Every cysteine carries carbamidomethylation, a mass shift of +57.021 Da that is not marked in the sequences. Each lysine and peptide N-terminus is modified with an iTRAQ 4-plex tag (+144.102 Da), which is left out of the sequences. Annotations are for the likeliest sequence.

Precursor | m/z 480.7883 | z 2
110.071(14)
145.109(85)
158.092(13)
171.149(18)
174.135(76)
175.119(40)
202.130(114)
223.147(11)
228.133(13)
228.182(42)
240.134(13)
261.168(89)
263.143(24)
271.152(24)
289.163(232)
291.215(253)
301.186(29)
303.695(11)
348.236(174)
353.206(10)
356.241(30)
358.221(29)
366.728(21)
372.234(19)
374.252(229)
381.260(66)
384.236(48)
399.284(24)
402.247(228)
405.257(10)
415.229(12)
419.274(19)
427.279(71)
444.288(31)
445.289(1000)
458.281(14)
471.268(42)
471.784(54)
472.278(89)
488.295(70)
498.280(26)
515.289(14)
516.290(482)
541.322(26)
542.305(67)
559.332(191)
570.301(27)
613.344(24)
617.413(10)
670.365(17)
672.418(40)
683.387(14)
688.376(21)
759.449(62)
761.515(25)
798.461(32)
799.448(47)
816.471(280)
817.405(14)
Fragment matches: whole tag (145.11), a1 (174.14), b1 (202.13), internal-LN (228.13), a2 (261.17), b2-H2O (271.15), b2 (289.16), y1 (291.22), y2 (348.24), a3 (374.25), b3-H2O (384.24), b3 (402.25), y3-H2O (427.28), y3 (445.29), parent-H2O 2+ (471.78), parent-NH3 2+ (472.28), a4 (488.30), b4-H2O (498.28), b4 (516.29), y4-H2O (541.32), y4-NH3 (542.31), y4 (559.33), b5 (613.34), b6 (670.37), y5 (672.42), y6 (759.45)
Peptide call: GSLNPGK
Posterior probability: 99%
Elemental formula: C36[13C]6H73N11[15N]2O12; Calculated monoisotopic mass: 959.5644 Da; Precursor mass error: -2.4 ppm; Explained intensity: 79%; Measured neutral mass: 959.562 Da; Residues the ladder does not order: none

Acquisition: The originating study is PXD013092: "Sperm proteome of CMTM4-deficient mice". Biological source: Mus musculus. Sample conditions: material: sperm; itraq mix: Cmtm4 knockout and wild type. Digestion protease: trypsin. Spectra were acquired on Q Exactive.